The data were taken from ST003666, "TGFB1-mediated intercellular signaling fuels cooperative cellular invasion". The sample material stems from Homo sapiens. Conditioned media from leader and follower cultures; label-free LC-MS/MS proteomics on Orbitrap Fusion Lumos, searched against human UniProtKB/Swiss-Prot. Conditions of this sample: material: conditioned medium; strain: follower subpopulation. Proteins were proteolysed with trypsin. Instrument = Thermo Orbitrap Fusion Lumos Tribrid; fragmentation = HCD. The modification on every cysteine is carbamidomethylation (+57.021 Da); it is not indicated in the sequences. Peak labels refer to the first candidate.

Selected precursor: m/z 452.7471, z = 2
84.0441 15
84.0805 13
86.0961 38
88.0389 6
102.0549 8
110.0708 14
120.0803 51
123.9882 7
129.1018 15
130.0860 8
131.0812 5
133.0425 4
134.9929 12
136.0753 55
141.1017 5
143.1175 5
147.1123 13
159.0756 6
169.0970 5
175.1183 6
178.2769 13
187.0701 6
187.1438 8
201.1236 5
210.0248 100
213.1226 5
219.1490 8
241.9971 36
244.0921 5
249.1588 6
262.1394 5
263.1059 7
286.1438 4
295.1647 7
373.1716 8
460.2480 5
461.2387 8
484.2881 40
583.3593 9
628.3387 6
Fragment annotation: 175.1183 = y1 +R | 460.2480 = y4 +VEG | 628.3387 = y6 +PA | 249.1588 = a2 | 84.0441 = Imm-E-H2O | 86.0961 = Imm-L/I | 102.0549 = Imm-E | 136.0753 = Imm-Y
Sequence: IYPAVEGR
Conf.: toss-up, 40%
Runners-up: nothing close
Measured neutral mass: 903.480 Da